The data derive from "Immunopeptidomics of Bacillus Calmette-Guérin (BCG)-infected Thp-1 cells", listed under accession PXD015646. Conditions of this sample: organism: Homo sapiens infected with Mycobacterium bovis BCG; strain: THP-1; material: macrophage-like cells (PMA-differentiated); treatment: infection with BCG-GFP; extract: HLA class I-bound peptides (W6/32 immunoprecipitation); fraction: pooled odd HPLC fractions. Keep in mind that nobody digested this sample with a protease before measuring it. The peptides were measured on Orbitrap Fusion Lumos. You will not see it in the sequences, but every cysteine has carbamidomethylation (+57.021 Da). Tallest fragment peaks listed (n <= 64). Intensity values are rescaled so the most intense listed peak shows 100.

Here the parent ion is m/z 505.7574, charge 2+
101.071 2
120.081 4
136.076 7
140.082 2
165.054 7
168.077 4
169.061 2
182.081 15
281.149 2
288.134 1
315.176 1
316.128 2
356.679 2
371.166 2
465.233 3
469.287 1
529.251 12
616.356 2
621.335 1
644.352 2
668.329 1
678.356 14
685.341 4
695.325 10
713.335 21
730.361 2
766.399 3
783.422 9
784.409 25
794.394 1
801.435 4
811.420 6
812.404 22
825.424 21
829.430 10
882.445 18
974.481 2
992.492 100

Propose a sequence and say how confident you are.
QGFGRPSVY
Estimated confidence: confident
Alternatives: none

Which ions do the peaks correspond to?
mz,ion
182.08,y1
281.15,y2
465.23,y4
621.34,y5
678.36,y6
825.42,y7
882.45,y8
730.36,b7
829.43,b8
168.08,b2-H2O
169.06,b2-NH3
316.13,b3-NH3
529.25,b5-NH3
713.34,b7-NH3
356.68,b7-H2O 2+
811.42,b8-H2O
812.40,b8-NH3
101.07,a1
801.44,a8
120.08,Imm-F
136.08,Imm-Y

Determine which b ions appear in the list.
b7 and b8.